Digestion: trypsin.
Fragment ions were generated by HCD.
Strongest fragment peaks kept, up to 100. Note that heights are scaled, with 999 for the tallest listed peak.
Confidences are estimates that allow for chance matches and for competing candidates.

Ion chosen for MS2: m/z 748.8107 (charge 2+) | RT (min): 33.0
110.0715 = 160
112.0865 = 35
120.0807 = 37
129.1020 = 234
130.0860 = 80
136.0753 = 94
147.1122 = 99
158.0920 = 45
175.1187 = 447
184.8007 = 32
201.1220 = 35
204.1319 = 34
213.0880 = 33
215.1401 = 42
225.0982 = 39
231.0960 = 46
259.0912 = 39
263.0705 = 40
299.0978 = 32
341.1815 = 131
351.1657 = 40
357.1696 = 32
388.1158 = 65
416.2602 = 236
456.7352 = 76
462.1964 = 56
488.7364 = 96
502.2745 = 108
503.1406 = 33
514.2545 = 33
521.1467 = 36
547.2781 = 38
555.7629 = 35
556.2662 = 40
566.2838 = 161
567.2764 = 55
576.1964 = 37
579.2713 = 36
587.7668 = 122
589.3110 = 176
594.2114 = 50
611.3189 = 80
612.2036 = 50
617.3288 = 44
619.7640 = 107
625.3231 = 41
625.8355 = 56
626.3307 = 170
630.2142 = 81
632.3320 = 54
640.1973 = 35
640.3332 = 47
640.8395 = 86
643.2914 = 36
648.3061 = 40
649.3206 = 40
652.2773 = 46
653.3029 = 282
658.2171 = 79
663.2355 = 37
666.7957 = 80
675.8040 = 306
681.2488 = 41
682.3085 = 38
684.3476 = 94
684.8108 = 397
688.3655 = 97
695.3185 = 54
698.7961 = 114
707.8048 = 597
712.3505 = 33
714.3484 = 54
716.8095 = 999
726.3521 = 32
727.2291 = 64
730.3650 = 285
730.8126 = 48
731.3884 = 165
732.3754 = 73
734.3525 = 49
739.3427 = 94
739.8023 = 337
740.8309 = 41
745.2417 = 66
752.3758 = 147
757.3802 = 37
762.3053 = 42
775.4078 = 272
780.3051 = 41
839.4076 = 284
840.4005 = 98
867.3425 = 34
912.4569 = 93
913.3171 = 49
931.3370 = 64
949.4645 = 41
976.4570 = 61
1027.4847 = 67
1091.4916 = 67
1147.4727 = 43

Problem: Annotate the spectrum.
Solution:
175.1187 y1 +R
566.2838 y4 +PFM[+15.9949]
653.3029 y5 +S
752.3758 y6 +V
839.4076 y7 +S
976.4570 y8 +H
488.7364 y8^2
1091.4916 y9 +D
619.7640 y10^2 +M[+15.9949]
259.0912 b2 +EE
521.1467 b4 +M[+15.9949]D
658.2171 b5 +H
745.2417 b6 +S
931.3370 b8 +VS
158.0920 y1-17
502.2745 y4-64
589.3110 y5-64
734.3525 y6-18
775.4078 y7-64
456.7352 y8-64^2
587.7668 y10-64^2
388.1158 b3-18
503.1406 b4-18
594.2114 b5-64
640.1973 b5-18
681.2488 b6-64
727.2291 b6-18
867.3425 b8-64
231.0960 a2
630.2142 a5
716.8095 p-64^2
739.8023 p-18^2
110.0715 Imm-H
112.0865 Imm-R-17
120.0807 Imm-F

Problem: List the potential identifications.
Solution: EEM[+15.9949]DHSVSPFM[+15.9949]R (very high)

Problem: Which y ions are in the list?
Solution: y1, y4, y5, y6, y7, y8, y9 and y10.

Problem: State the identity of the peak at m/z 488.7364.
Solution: That's y8^2 at m/z 488.7364, in other words the last 8 residues (HSVSPFMR), charge 2+.

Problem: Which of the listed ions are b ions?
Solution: b2, b4, b5, b6 and b8.